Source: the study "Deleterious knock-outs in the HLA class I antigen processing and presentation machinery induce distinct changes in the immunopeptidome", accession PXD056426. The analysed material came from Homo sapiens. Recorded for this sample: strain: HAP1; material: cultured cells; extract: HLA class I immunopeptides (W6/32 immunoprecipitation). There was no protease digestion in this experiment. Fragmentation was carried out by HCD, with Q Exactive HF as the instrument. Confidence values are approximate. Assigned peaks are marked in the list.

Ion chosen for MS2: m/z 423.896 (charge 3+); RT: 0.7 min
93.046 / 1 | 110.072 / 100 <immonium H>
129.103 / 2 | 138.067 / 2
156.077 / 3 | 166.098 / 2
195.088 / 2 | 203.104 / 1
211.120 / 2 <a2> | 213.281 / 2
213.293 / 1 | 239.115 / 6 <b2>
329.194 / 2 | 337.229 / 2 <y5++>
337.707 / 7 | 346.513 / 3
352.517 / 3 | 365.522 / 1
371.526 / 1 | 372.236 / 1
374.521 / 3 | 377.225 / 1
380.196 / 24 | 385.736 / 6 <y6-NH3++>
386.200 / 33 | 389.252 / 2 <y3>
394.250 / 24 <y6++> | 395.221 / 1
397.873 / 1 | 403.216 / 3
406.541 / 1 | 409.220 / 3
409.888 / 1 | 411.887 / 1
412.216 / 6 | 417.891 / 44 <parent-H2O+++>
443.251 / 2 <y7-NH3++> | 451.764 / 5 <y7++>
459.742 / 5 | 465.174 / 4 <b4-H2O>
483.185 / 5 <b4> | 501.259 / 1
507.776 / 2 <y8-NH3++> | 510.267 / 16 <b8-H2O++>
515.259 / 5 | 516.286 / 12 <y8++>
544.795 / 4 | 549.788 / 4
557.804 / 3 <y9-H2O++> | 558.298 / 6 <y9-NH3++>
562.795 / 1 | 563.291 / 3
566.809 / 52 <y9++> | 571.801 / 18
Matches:
1. HTEDNKRRTL | confident, 99%
Mods: none
Chemical formula: C51H88N20O18
Calculated monoisotopic mass: 1268.6585 Da
Explained intensity: 65%
Cleavages seen: 6 of 9
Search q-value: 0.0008